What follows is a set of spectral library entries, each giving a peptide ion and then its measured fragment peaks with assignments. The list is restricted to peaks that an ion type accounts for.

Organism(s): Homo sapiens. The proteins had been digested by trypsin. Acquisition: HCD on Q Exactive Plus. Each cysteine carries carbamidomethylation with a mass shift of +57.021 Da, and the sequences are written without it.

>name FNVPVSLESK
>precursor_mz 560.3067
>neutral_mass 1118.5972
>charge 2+
mz[84.0448]=60 "Imm-E-H2O"
mz[84.0813]=33 "Imm-K-NH3"
mz[86.0969]=186 "Imm-L/I"
mz[120.0808]=470 "Imm-F"
mz[129.1022]=52 "y1-H2O"
mz[147.1125]=40 "y1"
mz[169.1335]=67 "int. VP-CO"
mz[197.1286]=189 "int. VP"
mz[234.1230]=63 "a2"
mz[234.1447]=57 "y2"
mz[245.0918]=123 "b2-NH3"
mz[262.1183]=999 "b2"
mz[284.1604]=41 "int. PVS"
mz[345.1755]=28 "y3-H2O"
mz[361.1866]=61 "b3"
mz[380.2160]=92 "y7++"
mz[476.2729]=28 "y4"
mz[526.2876]=81 "int. PVSLE"
mz[563.3036]=110 "y5"
mz[613.3162]=28 "int. PVSLES"
mz[662.3708]=83 "y6"
mz[741.4124]=39 "y7-H2O"
mz[759.4238]=744 "y7"
mz[858.4920]=115 "y8"
Probability correct: 0.99

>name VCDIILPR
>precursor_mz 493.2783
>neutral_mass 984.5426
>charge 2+
mz[70.0657]=175 "Imm-P"
mz[72.0813]=999 "Imm-V"
mz[86.0968]=850 "Imm-L/I"
mz[133.0431]=63 "Imm-C(cam)"
mz[175.1187]=207 "y1"
mz[232.1108]=109 "a2"
mz[255.1445]=83 "y2-NH3"
mz[260.1052]=193 "b2"
mz[272.1715]=170 "y2"
mz[276.0640]=155 "int. CD"
mz[375.1334]=165 "b3"
mz[385.2550]=180 "y3"
mz[389.1469]=96 "int. CDI"
mz[498.3381]=309 "y4"
mz[611.4233]=285 "y5"
mz[726.4497]=644 "y6"
mz[886.4800]=237 "y7"
Probability correct: 0.99

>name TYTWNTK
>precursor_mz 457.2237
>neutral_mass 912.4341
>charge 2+
mz[74.0605]=288 "a1"
mz[84.0811]=169 "Imm-K-NH3"
mz[87.0555]=50 "Imm-N"
mz[129.1021]=162 "y1-H2O"
mz[130.0857]=62 "y1-NH3"
mz[136.0753]=298 "Imm-Y"
mz[147.1125]=134 "y1"
mz[237.1227]=999 "a2"
mz[248.1600]=75 "y2"
mz[265.1170]=112 "b2"
mz[288.1342]=81 "int. TW"
mz[344.1910]=42 "y3-H2O"
mz[345.1751]=43 "y3-NH3"
mz[362.2036]=159 "y3"
mz[448.2149]=37 "precursor-H2O++"
mz[548.2809]=103 "y4"
mz[631.3157]=42 "y5-H2O"
mz[649.3284]=416 "y5"
mz[812.3834]=40 "y6"
Probability correct: 0.99

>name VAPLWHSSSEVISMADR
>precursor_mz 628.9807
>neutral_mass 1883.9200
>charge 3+
mz[143.1175]=347 "a2"
mz[159.0912]=128 "Imm-W"
mz[171.1125]=221 "b2"
mz[175.1185]=503 "y1"
mz[183.1494]=75 "int. PL-CO"
mz[185.1645]=177 "int. VI-CO"
mz[201.1233]=78 "int. IS"
mz[211.1441]=171 "int. PL"
mz[213.1595]=66 "int. VI"
mz[361.1830]=116 "y3"
mz[492.2234]=153 "y4"
mz[579.2545]=999 "y5"
mz[659.8049]=255 "y12++"
mz[692.3381]=534 "y6"
mz[752.8452]=140 "y13++"
mz[857.9169]=232 "y15++"
mz[1094.5176]=198 "b10"
mz[1181.5441]=205 "y11"
Probability correct: 0.99

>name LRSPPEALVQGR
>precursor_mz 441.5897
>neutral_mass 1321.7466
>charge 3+
mz[102.0551]=134 "Imm-E"
mz[175.1187]=535 "y1"
mz[232.1395]=167 "y2"
mz[342.1900]=144 "y3-H2O"
mz[360.1983]=642 "y3"
mz[376.2063]=120 "b7++"
mz[424.2336]=157 "b8-NH3++"
mz[459.2666]=999 "y4"
mz[572.3503]=370 "y5"
mz[643.3865]=305 "y6"
mz[680.3715]=513 "b6"
mz[723.4111]=152 "a7"
mz[751.4090]=641 "b7"
mz[836.4945]=111 "a8"
mz[864.4930]=196 "b8"
Probability correct: 0.99